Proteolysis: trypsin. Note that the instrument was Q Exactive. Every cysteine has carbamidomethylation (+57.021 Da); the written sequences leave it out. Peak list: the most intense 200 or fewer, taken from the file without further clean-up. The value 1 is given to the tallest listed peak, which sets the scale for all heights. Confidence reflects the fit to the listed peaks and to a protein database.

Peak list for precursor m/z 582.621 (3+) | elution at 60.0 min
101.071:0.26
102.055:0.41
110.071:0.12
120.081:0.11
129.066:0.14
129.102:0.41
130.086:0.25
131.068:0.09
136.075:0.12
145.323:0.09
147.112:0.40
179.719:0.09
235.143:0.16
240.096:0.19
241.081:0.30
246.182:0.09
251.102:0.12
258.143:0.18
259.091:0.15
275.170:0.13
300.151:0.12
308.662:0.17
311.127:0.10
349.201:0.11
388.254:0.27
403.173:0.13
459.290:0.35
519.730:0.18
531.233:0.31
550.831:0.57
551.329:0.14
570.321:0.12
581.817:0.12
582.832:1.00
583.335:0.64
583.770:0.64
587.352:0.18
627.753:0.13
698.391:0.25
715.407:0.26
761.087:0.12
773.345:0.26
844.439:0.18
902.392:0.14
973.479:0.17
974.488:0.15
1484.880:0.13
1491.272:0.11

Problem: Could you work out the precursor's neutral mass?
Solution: It comes to 1744.841 Da, via (m/z − 1.00728) × 3.

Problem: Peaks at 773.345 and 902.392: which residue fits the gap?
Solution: Peak-to-peak difference 129.047; matches glutamate (E), residue mass 129.043.

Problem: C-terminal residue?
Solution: Lysine [K].

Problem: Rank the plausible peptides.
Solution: {"CK(gg)QLEEEQQALQK": "99%"}

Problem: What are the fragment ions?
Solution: 147.112 is y1 | 275.170 is y2 | 388.254 is y3 | 459.290 is y4 | 587.352 is y5 | 715.407 is y6 | 844.439 is y7 | 973.479 is y8 | 403.173 is b2 | 531.233 is b3 | 773.345 is b5 | 902.392 is b6 | 129.102 is y1-H2O | 130.086 is y1-NH3 | 258.143 is y2-NH3 | 570.321 is y5-NH3 | 698.391 is y6-NH3 | 241.081 is internal EE-H2O | 259.091 is internal EE | 101.071 is imm(Q) | 102.055 is imm(E) | 974.488 is y8 isotope

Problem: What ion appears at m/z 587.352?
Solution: The ion at m/z 587.352 is y5, corresponding to the last 5 residues (QALQK), charge 1+.